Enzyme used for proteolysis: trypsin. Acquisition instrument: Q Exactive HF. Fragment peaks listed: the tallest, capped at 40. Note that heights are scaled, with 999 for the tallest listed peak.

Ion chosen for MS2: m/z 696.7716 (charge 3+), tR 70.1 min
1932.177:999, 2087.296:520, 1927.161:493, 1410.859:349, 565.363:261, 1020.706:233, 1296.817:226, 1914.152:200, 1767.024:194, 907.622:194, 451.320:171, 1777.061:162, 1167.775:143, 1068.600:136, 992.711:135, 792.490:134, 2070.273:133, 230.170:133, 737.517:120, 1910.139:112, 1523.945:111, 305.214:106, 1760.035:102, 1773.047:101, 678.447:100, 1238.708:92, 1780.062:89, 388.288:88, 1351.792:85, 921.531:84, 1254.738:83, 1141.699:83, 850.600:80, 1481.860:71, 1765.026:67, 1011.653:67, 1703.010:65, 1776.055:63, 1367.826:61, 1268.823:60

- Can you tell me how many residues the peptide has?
  A total of 10 residues.

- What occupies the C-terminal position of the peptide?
  Lysine, K.

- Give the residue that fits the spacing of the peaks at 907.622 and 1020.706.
  The gap comes to 113.084. The residue that fits is leucine or isoleucine (L/I), residue mass 113.084.

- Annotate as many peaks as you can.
  m/z 1410.86: b7
m/z 565.36: y2
m/z 1020.71: b4
m/z 1296.82: b6
m/z 907.62: b3
m/z 451.32: y1
m/z 1167.78: b5
m/z 1068.60: y6
m/z 992.71: a4
m/z 792.49: y4
m/z 737.52: b1
m/z 1523.95: b8
m/z 305.21: cleaved tag
m/z 678.45: y3
m/z 1238.71: y8
m/z 1351.79: y9
m/z 921.53: y5
m/z 850.60: b2
m/z 1268.82: a6

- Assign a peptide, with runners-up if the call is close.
  #1 (tmtpro)-K(tmtpro)LGIFENLNK(tmtpro) (0.99)

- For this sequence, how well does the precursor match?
  Taking 696.7714 as the calculated m/z, the error equals +0.3 ppm.

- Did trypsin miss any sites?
  Yes, 1; the enzyme did not cut after K1.

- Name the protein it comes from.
  phosphatidylinositol-3,5-bisphosphate 3-phosphatase (Mtmr1, A0A8I5Y1D5), residues 217 to 226.

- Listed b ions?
  b1, b2, b3, b4, b5, b6, b7 and b8.